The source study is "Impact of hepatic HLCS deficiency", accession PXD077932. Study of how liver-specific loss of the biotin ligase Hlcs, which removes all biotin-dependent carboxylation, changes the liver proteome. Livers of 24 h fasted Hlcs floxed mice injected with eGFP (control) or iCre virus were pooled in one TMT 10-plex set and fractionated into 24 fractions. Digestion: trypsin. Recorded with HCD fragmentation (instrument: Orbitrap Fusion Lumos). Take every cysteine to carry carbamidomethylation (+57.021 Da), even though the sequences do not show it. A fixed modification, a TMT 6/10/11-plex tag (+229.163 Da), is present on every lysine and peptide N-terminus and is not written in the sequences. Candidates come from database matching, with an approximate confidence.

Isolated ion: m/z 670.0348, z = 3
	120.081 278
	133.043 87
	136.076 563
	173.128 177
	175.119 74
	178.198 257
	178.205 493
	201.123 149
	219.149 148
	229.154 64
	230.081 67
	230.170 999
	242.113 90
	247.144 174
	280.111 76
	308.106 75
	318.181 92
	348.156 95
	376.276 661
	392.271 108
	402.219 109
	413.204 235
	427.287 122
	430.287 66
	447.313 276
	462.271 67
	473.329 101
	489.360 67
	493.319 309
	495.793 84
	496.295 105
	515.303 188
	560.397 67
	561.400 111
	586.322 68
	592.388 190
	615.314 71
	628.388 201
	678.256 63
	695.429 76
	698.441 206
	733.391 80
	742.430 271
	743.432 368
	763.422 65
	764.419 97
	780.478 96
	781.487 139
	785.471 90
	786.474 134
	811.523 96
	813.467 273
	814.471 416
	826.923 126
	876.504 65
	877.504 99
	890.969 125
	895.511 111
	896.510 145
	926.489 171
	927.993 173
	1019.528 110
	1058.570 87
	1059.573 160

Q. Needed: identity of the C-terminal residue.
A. Lysine [K].

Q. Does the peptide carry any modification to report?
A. No, nothing to report.

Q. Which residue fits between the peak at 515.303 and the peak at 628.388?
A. The spacing of 113.085 matches leucine or isoleucine (L/I), whose residue mass is 113.084.

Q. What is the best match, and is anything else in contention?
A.
1) GDLLNAHYDGYLAK	0.99

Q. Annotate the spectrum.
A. Y immonium 136.076, cleaved tag 230.170, y1 376.276, b2 402.219, y2-NH3 430.287, y2 447.313, b3 515.303, y3 560.397, b4 628.388, b5 742.430, y5 780.478, a6 785.471, b6 813.467, y6-H2O 877.504, y6 895.511, y7 1058.570

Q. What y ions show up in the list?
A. y1, y2, y3, y5, y6 and y7.

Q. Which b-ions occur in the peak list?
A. b2, b3, b4, b5 and b6.